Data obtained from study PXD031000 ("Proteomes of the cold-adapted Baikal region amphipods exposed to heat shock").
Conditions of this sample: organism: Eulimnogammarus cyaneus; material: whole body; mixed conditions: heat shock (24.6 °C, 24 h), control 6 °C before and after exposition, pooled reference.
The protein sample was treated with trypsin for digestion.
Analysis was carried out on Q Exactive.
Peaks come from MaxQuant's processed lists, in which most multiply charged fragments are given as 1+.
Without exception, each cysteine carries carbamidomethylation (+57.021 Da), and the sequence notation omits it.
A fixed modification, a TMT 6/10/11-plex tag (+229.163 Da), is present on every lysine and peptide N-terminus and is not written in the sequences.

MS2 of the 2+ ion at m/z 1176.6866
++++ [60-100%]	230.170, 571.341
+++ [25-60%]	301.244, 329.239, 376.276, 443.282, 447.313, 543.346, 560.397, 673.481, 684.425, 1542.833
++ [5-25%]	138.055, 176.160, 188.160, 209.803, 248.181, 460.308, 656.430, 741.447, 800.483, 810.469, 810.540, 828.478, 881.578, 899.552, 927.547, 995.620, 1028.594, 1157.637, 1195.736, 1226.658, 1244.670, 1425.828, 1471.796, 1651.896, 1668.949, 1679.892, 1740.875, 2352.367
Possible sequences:
1. VNQIGSVTESINAHLLAK [0.99]
PTMs: only the fixed ones; Precursor mass error: +0.3 ppm; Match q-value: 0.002; Measured neutral mass: 2351.359 Da; Residues the ladder does not order: none
Assigned peaks:
ion	m/z
cleaved tag	230.170
a1	301.244
b1	329.239
y1	376.276
b2	443.282
y2	447.313
a3	543.346
y3	560.397
b3	571.341
a4	656.430
y4	673.481
b4	684.425
b5	741.447
a6	800.483
b6-H2O	810.469
y5	810.540
b6	828.478
y6	881.578
a7	899.552
b7	927.547
y7	995.620
b8	1028.594
b9	1157.637
y9	1195.736
b10-H2O	1226.658
b10	1244.670
y11	1425.828
b12	1471.796
b13	1542.833
a14	1651.896
y14	1668.949
b14	1679.892
prec	2352.367